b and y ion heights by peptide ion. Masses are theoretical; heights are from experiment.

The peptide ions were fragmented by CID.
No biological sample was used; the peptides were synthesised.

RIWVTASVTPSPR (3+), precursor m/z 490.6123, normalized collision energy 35
175.119[76] <y1>
180.106[7] <y3(2+)>
228.632[137] <y4(2+)>
228.640[137] <b3(2+)>
270.192[46] <b2>
272.172[34] <y2>
278.174[12] <b4(2+)>
279.156[247] <y5(2+)>
328.690[49] <y6(2+)>
328.698[49] <b5(2+)>
359.204[72] <y3>
364.216[38] <b6(2+)>
372.206[41] <y7(2+)>
407.725[182] <y8(2+)>
407.732[182] <b7(2+)>
456.257[999] <y4>
456.272[999] <b3>
457.266[614] <b8(2+)>
458.248[211] <y9(2+)>
507.783[996] <y10(2+)>
507.790[996] <b9(2+)>
555.340[56] <b4>
556.317[56] <b10(2+)>
557.304[885] <y5>
656.373[109] <y6>
656.388[109] <b5>
657.364[33] <y12(2+)>
727.425[86] <b6>
743.405[68] <y7>
814.442[113] <y8>
814.457[113] <b7>
913.525[117] <b8>
1014.558[45] <y10>
1014.573[45] <b9>
1111.626[1] <b10>

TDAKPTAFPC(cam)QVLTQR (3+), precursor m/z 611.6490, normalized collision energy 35
175.119[4] <y1>
217.082[14] <b2>
257.137[1] <b5(2+)>
259.158[3] <y4(2+)>
288.119[7] <b3>
303.178[32] <y2>
308.692[2] <y5(2+)>
343.179[5] <b7(2+)>
372.722[8] <y6(2+)>
404.225[190] <y3>
416.714[64] <b8(2+)>
452.737[8] <y7(2+)>
465.240[41] <b9(2+)>
501.263[999] <y8(2+)>
513.267[12] <b5>
517.309[237] <y4>
545.255[126] <b10(2+)>
574.798[127] <y9(2+)>
614.314[1] <b6>
616.378[56] <y5>
658.819[234] <b12(2+)>
660.840[8] <y11(2+)>
685.352[118] <b7>
709.366[84] <y12(2+)>
715.361[169] <b13(2+)>
744.436[95] <y6>
765.885[47] <b14(2+)>
773.414[35] <y13(2+)>
808.932[111] <y14(2+)>
829.914[22] <b15(2+)>
832.420[746] <b8>
866.446[6] <y15(2+)>
904.467[41] <y7>
929.473[2] <b9>
1001.520[121] <y8>
1089.503[13] <b10>
1148.588[1] <y9>
1217.562[2] <b11>
1219.625[1] <y10>
1316.630[1] <b12>
1320.673[1] <y11>
1417.726[1] <y12>
1530.762[1] <b14>

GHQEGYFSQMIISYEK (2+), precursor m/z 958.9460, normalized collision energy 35
276.155[11] <y2>
323.146[102] <b3>
439.219[196] <y3>
452.189[150] <b4>
453.691[42] <b8(2+)>
506.263[36] <y8(2+)>
509.210[76] <b5>
526.251[733] <y4>
583.240[8] <b10(2+)>
639.335[571] <y5>
672.274[614] <b6>
696.324[25] <b12(2+)>
704.844[225] <y11(2+)>
733.355[28] <y12(2+)>
752.419[347] <y6>
819.342[647] <b7>
821.372[75] <b14(2+)>
861.906[447] <y14(2+)>
883.459[566] <y7>
885.893[268] <b15(2+)>
906.374[244] <b8>
930.435[353] <y15(2+)>
1011.518[129] <y8>
1034.433[142] <b9>
1098.550[804] <y9>
1165.473[252] <b10>
1245.618[999] <y10>
1278.557[562] <b11>
1391.641[841] <b12>
1408.682[332] <y11>
1465.703[820] <y12>
1478.673[153] <b13>
1594.746[683] <y13>
1641.737[92] <b14>
1722.804[463] <y14>
1770.779[70] <b15>

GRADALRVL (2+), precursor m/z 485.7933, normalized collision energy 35
214.130[101] <b2>
231.170[83] <y2>
236.119[7] <b5(2+)>
285.167[46] <b3>
286.200[31] <y5(2+)>
292.661[29] <b6(2+)>
370.712[847] <b7(2+)>
387.271[104] <y3>
400.194[952] <b4>
420.246[669] <b8(2+)>
457.283[148] <y8(2+)>
471.231[278] <b5>
500.355[122] <y4>
571.393[999] <y5>
584.315[188] <b6>
686.420[202] <y6>
740.416[47] <b7>
757.457[381] <y7>
839.485[116] <b8>
913.558[1] <y8>

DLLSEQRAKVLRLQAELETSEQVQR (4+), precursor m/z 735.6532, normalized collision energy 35
229.118[91] <b2>
265.656[8] <y4(2+)>
303.178[105] <y2>
330.177[7] <y5(2+)>
342.202[54] <b3>
347.861[3] <b9(3+)>
373.693[28] <y6(2+)>
380.884[3] <b10(3+)>
402.246[181] <y3>
418.579[6] <b11(3+)>
424.217[83] <y7(2+)>
429.234[17] <b4>
457.241[8] <b8(2+)>
470.612[21] <b12(3+)>
508.307[4] <b13(3+)>
521.288[24] <b9(2+)>
530.305[458] <y4>
545.280[45] <y9(2+)>
550.993[21] <b14(3+)>
558.277[19] <b5>
562.964[14] <y14(3+)>
570.822[46] <b10(2+)>
574.672[49] <b15(3+)>
617.686[190] <b16(3+)>
633.681[12] <y16(3+)>
655.381[491] <b17(3+)>
659.347[482] <y5>
676.380[26] <y17(3+)>
686.336[16] <b6>
705.415[44] <b12(2+)>
709.350[43] <y12(2+)>
746.379[542] <y6>
752.092[15] <y19(3+)>
761.089[86] <b20(3+)>
765.892[12] <y13(2+)>
794.779[230] <y20(3+)>
804.103[195] <b21(3+)>
825.986[123] <b14(2+)>
837.793[204] <y21(3+)>
842.437[51] <b7>
843.942[31] <y14(2+)>
847.427[999] <y7>
861.505[528] <b15(2+)>
879.812[183] <b23(3+)>
913.474[65] <b8>
926.026[799] <b16(2+)>
942.193[27] <y24(3+)>
950.018[186] <y16(2+)>
976.469[224] <y8>
982.568[577] <b17(2+)>
1041.569[33] <b9>
1047.089[973] <b18(2+)>
1049.584[35] <y18(2+)>
1089.553[110] <y9>
1097.613[113] <b19(2+)>
1127.635[9] <y19(2+)>
1141.129[30] <b20(2+)>
1191.664[2] <y20(2+)>
1218.596[4] <y10>
1253.721[7] <b11>
1256.186[4] <y21(2+)>
1269.680[28] <b22(2+)>
1289.633[2] <y11>
1319.214[20] <b23(2+)>
1356.244[2] <y23(2+)>
1417.692[1] <y12>
1530.776[1] <y13>

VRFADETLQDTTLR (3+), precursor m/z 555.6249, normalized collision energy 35
175.119[31] <y1>
195.129[3] <y3(2+)>
256.177[18] <b2>
288.203[75] <y2>
295.158[2] <b5(2+)>
303.166[2] <y5(2+)>
359.680[19] <b6(2+)>
367.196[239] <y6(2+)>
389.251[136] <y3>
403.245[5] <b3>
410.203[154] <b7(2+)>
423.738[149] <y7(2+)>
466.745[551] <b8(2+)>
474.261[74] <y8(2+)>
474.282[74] <b4>
490.298[226] <y4>
530.775[807] <b9(2+)>
588.288[259] <b10(2+)>
589.309[102] <b5>
605.325[707] <y5>
631.815[9] <y11(2+)>
638.812[158] <b11(2+)>
689.336[62] <b12(2+)>
705.349[9] <y12(2+)>
718.352[97] <b6>
733.384[999] <y6>
745.878[60] <b13(2+)>
783.400[4] <y13(2+)>
819.400[302] <b7>
846.468[50] <y7>
932.484[209] <b8>
947.516[10] <y8>
1060.542[8] <b9>
1175.569[1] <b10>
1191.585[1] <y10>

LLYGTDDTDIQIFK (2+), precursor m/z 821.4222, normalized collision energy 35
294.181[223] <y2>
390.239[158] <b3>
407.265[218] <y3>
447.260[60] <b4>
490.258[10] <y8(2+)>
535.324[429] <y4>
548.308[115] <b5>
598.296[61] <y10(2+)>
626.806[28] <y11(2+)>
648.408[243] <y5>
663.335[145] <b6>
763.435[221] <y6>
764.880[230] <y13(2+)>
778.362[191] <b7>
864.483[281] <y7>
879.409[73] <b8>
979.509[392] <y8>
994.436[172] <b9>
1094.536[605] <y9>
1107.520[271] <b10>
1195.584[353] <y10>
1235.579[334] <b11>
1252.606[999] <y11>
1348.663[348] <b12>
1415.669[414] <y12>
1495.731[132] <b13>
1528.753[2] <y13>

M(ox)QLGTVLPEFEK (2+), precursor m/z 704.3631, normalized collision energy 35
276.101[219] <b2>
276.155[219] <y2>
389.185[373] <b3>
423.224[56] <y3>
446.207[51] <b4>
510.274[1] <y9(2+)>
547.254[68] <b5>
552.266[22] <y4>
566.816[4] <y10(2+)>
646.323[148] <b6>
649.319[999] <y5>
759.407[218] <b7>
762.403[582] <y6>
856.460[4] <b8>
861.472[275] <y7>
962.519[182] <y8>
985.502[28] <b9>
1019.541[907] <y9>
1132.571[428] <b10>
1132.625[428] <y10>
1260.683[10] <y11>
1261.613[32] <b11>